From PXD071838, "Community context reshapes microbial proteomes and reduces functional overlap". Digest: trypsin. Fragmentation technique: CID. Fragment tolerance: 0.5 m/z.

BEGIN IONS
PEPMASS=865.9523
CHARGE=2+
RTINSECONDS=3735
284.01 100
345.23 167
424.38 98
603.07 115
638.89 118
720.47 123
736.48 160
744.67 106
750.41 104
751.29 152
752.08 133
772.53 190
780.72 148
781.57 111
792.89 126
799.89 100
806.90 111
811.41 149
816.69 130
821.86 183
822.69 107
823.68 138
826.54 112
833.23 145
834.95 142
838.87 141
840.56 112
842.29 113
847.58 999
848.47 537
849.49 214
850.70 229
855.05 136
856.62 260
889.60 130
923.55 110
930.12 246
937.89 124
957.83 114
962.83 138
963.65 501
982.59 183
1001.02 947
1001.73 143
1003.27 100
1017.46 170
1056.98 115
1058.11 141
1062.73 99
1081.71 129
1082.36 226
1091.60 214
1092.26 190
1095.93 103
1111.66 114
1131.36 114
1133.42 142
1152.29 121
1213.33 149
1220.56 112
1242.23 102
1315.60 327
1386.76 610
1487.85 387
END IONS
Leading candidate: GAVVALEENVEGFATPK
Confidence: 99%
Modifications: none; Molecular formula: C77H123N19O26; Share of listed intensity explained: 23%; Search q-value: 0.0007; Observed mass: 1729.890 Da
Matched peaks:
* 345.23 = y3
* 848.47 = y8
* 849.49 = y8+i
* 982.59 = b10
* 1091.60 = y10
* 1111.66 = b11
* 1220.56 = y11
* 1315.60 = b13
* 1386.76 = b14
* 1487.85 = b15